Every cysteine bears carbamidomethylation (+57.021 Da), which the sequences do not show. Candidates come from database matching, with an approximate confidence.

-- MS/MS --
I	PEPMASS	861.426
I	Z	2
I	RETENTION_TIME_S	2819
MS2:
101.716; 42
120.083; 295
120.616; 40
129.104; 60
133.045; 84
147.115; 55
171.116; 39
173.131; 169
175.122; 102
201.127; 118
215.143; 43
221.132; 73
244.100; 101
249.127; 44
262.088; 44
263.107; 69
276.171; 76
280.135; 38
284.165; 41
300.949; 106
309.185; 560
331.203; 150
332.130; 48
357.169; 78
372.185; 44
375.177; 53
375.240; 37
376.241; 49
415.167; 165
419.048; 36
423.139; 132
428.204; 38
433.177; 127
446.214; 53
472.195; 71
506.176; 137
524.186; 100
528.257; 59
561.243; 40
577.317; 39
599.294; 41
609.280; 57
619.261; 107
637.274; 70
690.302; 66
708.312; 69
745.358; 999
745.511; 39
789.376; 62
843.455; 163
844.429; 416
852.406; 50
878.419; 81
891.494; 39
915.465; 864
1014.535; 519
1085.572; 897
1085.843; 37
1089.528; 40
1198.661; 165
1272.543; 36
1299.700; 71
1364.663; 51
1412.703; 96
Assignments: y1 175.122 | y2 276.171 | y6 745.358 | y7 844.429 | y8 915.465 | y9 1014.535 | y10 1085.572 | y11 1198.661 | y12 1299.700 | b2 263.107 | b3 423.139 | b4 524.186 | b5 637.274 | b6 708.312 | b8 878.419 | b4-H2O 506.176 | b5-H2O 619.261 | b6-H2O 690.302 | b7-H2O 789.376 | a5 609.280 | int. AV 171.116 | int. TI 215.143 | int. CT 262.088 | int. CTI 375.177 | int. CTIA 446.214 | immonium F 120.083 | immonium C(cam) 133.045
Candidate: FDCTIAVAVPNEETR
ID confidence: 99%
Runners-up: none found
Mods: only the fixed ones; Elemental formula: C73H116N20O26S; Theoretical neutral mass: 1720.8090 Da; Bonds covered: 10 of 14; From protein: dITP/XTP pyrophosphatase (rdgB, A0A1D2L735); Protein positions: 119-133

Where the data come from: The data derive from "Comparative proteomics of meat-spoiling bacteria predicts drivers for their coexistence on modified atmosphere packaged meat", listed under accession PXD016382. Digestion protease: trypsin. For these measurements the instrument was Q Exactive HF-X and fragmentation was done by HCD.